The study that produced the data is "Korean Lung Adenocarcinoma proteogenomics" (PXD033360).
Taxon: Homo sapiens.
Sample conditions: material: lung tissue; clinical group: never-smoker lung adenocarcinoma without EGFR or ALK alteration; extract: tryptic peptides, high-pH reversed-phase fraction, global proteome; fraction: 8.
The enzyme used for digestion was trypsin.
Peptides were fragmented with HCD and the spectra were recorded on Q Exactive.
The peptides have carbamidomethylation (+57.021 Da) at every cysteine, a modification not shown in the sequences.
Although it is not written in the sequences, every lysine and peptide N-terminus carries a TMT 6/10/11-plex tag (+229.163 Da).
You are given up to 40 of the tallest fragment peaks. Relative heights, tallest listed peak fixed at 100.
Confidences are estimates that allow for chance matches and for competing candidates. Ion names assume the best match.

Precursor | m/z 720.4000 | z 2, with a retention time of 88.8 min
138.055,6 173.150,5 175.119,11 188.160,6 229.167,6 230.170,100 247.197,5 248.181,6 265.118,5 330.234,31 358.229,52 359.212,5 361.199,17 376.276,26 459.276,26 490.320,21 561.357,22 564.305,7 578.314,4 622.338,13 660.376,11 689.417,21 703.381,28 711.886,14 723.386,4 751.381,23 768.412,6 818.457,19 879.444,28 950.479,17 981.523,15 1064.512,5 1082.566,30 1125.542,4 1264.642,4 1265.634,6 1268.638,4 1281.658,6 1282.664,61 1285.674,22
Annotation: 230.17 is intact tag, 265.12 is int. TY, 330.23 is a1, 358.23 is b1, 376.28 is y1, 459.28 is b2, 490.32 is y2, 561.36 is y3, 622.34 is b3, 689.42 is y4, 711.89 is p-NH3++, 723.39 is a4, 751.38 is b4, 818.46 is y5, 879.44 is b5, 950.48 is b6, 981.52 is y6, 1064.51 is b7, 1082.57 is y7
Top hit: QTYEQANK [99%]
Elemental formula: C57[13C]8H104N14[15N]2O20 | Monoisotopic mass: 1438.7822 Da | Error: +2.3 ppm | Explained intensity: 67% | Protein match: Disks large homolog 3 (DLG3, Q92796) | Residues: 758-765 | Taxon: Homo sapiens | Neutral mass: 1438.785 Da | Order not fixed by the main ion series: none